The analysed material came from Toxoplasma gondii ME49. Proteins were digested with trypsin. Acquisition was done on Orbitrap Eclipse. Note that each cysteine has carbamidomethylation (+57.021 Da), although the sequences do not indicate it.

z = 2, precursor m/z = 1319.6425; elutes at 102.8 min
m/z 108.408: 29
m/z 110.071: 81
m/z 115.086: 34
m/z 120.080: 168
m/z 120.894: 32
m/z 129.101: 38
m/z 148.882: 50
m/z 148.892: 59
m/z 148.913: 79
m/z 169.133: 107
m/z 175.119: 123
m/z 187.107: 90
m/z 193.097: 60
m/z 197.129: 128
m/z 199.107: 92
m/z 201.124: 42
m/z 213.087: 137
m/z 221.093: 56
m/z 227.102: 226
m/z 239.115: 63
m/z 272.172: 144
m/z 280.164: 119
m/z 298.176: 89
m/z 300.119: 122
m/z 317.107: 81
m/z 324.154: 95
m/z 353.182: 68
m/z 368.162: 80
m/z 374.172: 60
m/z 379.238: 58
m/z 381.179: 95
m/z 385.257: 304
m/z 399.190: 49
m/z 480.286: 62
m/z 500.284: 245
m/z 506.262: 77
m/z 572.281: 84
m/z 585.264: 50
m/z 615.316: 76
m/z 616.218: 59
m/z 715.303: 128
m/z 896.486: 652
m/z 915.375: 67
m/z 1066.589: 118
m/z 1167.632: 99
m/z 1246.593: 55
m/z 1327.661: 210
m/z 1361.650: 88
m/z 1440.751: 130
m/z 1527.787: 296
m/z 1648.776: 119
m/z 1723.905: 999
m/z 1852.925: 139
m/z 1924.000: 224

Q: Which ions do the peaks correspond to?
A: {"175.119": "y(1)", "272.172": "y(2)", "385.257": "y(3)", "500.284": "y(4)", "615.316": "y(5)", "896.486": "y(8)", "1066.589": "y(10)", "1167.632": "y(11)", "1327.661": "y(12)", "1440.751": "y(13)", "1527.787": "y(14)", "1723.905": "y(16)", "1852.925": "y(17)", "1924.000": "y(18)", "317.107": "b(4)", "616.218": "b(7)", "715.303": "b(8)", "915.375": "b(10)", "169.133": "PV-28 internal", "187.107": "SV internal", "197.129": "PV internal", "199.107": "EP-28 internal", "201.124": "SL internal", "213.087": "DP internal", "227.102": "EP internal", "300.119": "SDP internal", "399.190": "PDSV internal"}

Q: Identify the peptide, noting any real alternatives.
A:
1. GGSDPDSVAEPVSLCTGIPALDDLPR - 0.99

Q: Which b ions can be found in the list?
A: b4, b7, b8 and b10.